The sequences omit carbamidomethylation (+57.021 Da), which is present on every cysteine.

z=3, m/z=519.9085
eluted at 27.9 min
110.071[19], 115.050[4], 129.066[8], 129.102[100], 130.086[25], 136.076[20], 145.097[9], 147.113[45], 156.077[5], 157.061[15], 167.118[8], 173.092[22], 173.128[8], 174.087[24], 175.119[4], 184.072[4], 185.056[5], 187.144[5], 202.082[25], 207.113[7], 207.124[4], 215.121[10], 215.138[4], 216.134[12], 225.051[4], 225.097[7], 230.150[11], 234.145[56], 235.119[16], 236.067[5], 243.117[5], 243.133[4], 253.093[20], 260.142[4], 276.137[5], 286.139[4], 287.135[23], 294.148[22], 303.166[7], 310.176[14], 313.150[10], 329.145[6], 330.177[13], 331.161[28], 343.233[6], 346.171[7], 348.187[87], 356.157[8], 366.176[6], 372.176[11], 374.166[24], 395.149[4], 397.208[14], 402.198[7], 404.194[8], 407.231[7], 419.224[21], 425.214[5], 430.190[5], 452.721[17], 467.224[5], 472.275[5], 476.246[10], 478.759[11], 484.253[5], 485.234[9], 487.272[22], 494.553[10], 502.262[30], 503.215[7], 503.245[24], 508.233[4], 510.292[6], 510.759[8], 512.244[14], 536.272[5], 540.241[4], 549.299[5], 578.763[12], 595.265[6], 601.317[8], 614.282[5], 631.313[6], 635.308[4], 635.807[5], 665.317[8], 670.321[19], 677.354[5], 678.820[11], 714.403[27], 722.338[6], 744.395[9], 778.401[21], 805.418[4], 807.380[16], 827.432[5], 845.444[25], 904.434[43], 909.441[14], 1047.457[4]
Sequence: NSSLDHPHCLSYK (very high, 99%)
Mass error: -0.3 ppm | Intensity explained: 37% | Species: Homo sapiens | Residues the ladder does not order: D5-H6
Ions assigned:
immonium H	110.071
y1-H2O	129.102
y1-NH3	130.086
immonium Y	136.076
y1	147.113
a2	174.087
b2-H2O	184.072
b2-NH3	185.056
b2	202.082
y2	310.176
int LDH	366.176
int HPH	372.176
int PHC	395.149
y3	397.208
b4	402.198
y6²⁺	404.194
y7²⁺	452.721
int PHCL	508.233
y4	510.292
y8-H2O²⁺	512.244
y9²⁺	578.763
int PHCLS	595.265
y10²⁺	635.308
y10²⁺+i	635.807
y5	670.321
y11²⁺	678.820
y12²⁺	722.338
y6	807.380
y7	904.434

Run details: The sample originates from Homo sapiens. Recorded for this sample: clinical group: histologically normal; time: adult; material: ovary; extract: basic reversed-phase peptide fractionation; method: basic reversed-phase fractionation, LTQ Orbitrap Elite; fraction: 01. Peptides were generated by digestion with trypsin. Fragmentation mode: HCD.